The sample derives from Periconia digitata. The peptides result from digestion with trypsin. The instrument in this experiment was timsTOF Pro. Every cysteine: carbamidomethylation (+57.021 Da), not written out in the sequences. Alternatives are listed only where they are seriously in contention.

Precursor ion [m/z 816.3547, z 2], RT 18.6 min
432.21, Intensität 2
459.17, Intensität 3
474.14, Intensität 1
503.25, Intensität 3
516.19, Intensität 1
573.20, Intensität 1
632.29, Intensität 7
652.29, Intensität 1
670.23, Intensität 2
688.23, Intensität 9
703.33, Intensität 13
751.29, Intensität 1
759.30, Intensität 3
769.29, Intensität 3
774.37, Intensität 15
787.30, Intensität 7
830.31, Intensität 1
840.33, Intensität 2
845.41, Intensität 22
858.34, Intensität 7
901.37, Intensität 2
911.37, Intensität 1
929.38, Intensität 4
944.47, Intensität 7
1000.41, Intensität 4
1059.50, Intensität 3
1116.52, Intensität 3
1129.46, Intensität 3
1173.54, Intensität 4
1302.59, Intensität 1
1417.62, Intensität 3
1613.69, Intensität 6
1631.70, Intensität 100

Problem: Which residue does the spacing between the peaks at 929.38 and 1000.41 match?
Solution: The spacing comes out at 71.03. That corresponds to alanine (A), residue mass 71.04.

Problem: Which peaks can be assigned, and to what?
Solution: 432.21 [y4]; 503.25 [y5]; 632.29 [y6]; 703.33 [y7]; 774.37 [y8]; 845.41 [y9]; 944.47 [y10]; 1059.50 [y11]; 1116.52 [y12]; 1173.54 [y13]; 1302.59 [y14]; 1417.62 [y15]; 459.17 [b4]; 516.19 [b5]; 688.23 [b7]; 787.30 [b8]; 858.34 [b9]; 929.38 [b10]; 1000.41 [b11]; 1129.46 [b12]; 670.23 [b7-18]; 769.29 [b8-18]; 840.33 [b9-18]; 911.37 [b10-18]; 1631.70 [precursor]

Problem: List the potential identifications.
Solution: VDDEGGDVAAAEADAAR
Est. probability: 0.99